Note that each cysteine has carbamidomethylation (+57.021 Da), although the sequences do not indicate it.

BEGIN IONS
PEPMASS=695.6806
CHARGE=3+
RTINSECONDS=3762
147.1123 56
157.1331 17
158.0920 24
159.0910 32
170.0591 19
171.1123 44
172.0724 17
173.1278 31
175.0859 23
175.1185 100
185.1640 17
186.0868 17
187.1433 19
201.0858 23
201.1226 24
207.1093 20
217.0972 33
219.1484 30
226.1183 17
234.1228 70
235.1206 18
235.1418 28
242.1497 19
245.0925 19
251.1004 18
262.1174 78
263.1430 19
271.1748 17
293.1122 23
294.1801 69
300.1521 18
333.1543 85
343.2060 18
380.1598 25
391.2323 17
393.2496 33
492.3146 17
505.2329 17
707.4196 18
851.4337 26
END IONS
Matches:
#1 NFAVAEQAGNEGLEYVVFK (90%)
Elemental formula: C95H141N23O30; Monoisotopic mass: 2084.0215 Da; Intensity explained: 38%; Bond coverage: 6 of 18; Specificity: one end was not made by the enzyme; Order not fixed by the main ion series: N1-F2, V4-Y15
Assigned peaks: y1 at 147.1123; a2 at 234.1228; internal AVA at 242.1497; b2-NH3 at 245.0925; b2 at 262.1174; y2 at 294.1801; internal VAE at 300.1521; b3 at 333.1543; y3 at 393.2496; y4 at 492.3146

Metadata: Protease: trypsin. The experiment used HCD for fragmentation.